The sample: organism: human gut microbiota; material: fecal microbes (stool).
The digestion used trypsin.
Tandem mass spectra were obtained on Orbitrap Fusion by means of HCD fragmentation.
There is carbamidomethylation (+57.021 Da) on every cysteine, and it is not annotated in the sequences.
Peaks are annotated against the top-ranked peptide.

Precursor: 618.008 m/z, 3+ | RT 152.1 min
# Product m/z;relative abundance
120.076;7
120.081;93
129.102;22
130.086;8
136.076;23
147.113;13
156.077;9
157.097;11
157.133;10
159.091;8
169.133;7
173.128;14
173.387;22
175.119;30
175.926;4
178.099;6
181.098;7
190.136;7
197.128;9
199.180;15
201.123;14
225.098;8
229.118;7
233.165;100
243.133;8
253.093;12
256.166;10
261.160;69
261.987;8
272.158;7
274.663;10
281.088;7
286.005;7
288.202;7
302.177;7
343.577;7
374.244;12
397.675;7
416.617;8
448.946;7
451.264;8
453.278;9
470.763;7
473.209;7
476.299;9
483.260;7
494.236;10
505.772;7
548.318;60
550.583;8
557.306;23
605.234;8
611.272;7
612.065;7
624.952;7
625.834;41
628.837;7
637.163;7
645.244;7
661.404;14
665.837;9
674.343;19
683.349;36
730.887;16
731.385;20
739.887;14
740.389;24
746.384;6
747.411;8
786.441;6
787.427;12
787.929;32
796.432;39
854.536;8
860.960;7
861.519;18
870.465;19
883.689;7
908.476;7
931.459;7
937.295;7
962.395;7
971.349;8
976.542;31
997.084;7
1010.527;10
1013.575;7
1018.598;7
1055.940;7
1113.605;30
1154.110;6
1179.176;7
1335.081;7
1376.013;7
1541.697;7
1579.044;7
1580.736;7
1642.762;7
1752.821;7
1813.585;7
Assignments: 175.119 y1 +R | 288.202 y2 +L | 451.264 y3 +Y | 548.318 y4 +P | 274.663 y4++ | 661.404 y5 +L | 861.519 y7 +SL | 976.542 y8 +D | 1113.605 y9 +H | 557.306 y9++ | 625.834 y10++ +H | 683.349 y11++ +D | 739.887 y12++ +L | 796.432 y13++ +I | 261.160 b2 +LF | 374.244 b3 +I | 674.343 y11-H2O++ | 730.887 y12-H2O++ | 787.427 y13-H2O++ | 860.960 y14-H2O++ | 233.165 a2 | 173.128 int SL-CO | 201.123 int SL | 225.098 int DH-CO | 229.118 int LD | 253.093 int DH | 120.081 immonium F | 136.076 immonium Y | 731.385 y12-H2O++ 13C | 740.389 y12++ 13C
Putative peptide: LFILDHHDSLLPYLR - very high, 99%
Modified residues: none | Share of listed intensity explained: 58% | Observed mass: 1851.002 Da | Order not fixed by the main ion series: L1-F2, S9-L10